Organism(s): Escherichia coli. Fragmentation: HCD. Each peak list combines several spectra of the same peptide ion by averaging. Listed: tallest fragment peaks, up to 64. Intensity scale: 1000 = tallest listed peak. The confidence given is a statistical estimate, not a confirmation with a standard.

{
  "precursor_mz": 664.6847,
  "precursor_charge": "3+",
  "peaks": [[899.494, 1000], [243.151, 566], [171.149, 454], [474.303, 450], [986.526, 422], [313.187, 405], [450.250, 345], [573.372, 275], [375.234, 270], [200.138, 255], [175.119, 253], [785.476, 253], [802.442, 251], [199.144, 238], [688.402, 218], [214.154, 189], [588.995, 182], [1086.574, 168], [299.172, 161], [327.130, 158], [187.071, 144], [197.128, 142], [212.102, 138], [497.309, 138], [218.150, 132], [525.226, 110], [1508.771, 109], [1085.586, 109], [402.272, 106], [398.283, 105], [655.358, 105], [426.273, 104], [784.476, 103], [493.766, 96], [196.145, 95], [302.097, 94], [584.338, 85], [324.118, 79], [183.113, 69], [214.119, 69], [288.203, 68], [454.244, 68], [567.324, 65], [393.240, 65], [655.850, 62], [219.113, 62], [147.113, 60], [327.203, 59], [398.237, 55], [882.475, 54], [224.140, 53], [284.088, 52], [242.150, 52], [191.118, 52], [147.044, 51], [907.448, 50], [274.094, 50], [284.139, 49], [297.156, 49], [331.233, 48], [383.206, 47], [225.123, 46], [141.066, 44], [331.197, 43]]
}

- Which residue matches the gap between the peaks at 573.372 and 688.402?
  The observed gap, 115.030, agrees with the residue mass of aspartate (D), 115.027.

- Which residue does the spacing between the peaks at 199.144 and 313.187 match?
  The spacing comes out at 114.043. That corresponds to asparagine (N), residue mass 114.043.

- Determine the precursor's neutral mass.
  1991.032 Da [(m/z − 1.00728) × 3].

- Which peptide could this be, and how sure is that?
  VVNIASY(+31.99)QVSPNDVVSIR
Confidence: almost certain, 99%

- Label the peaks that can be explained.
  175.119 y1 | 288.203 y2 | 375.234 y3 | 474.303 y4 | 573.372 y5 | 688.402 y6 | 802.442 y7 | 899.494 y8 | 450.250 y8++ | 986.526 y9 | 493.766 y9++ | 1085.586 y10 | 199.144 b2 | 313.187 b3 | 426.273 b4 | 497.309 b5 | 584.338 b6 | 907.448 b8 | 882.475 y8-NH3 | 171.149 a2 | 212.102 PN internal | 214.119 VN internal | 299.172 NIA internal | 324.118 Y(+31.99)Q internal | 327.130 PND internal | 327.203 VNI internal | 398.237 VNIA internal

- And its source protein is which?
  Small ribosomal subunit protein uS4 (rpsD, P0A7V8), residues 129 to 146.

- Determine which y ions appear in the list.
  y1, y2, y3, y4, y5, y6, y7, y8, y9 and y10.

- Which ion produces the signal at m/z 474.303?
  Peak at m/z 474.303, assigned y4: the last 4 residues (VSIR), charge 1+.